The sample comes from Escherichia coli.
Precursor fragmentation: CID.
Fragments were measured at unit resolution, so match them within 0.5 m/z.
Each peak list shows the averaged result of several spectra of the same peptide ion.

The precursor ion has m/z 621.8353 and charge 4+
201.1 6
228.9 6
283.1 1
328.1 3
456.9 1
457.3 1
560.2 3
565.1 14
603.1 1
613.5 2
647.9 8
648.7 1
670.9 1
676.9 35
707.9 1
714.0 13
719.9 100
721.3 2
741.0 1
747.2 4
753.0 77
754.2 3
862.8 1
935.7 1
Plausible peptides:
* DLVESAPAALKEGVSKDDAEALKK - 60%
Ion assignments: 719.9 [y21+++], 753.0 [y22+++], 676.9 [y20+++], 565.1 [b17-H2O+++], 714.0 [y21-H2O+++ or y21-NH3+++], 647.9 [y19+++], 228.9 [b2], 201.1 [a2], 328.1 [b3]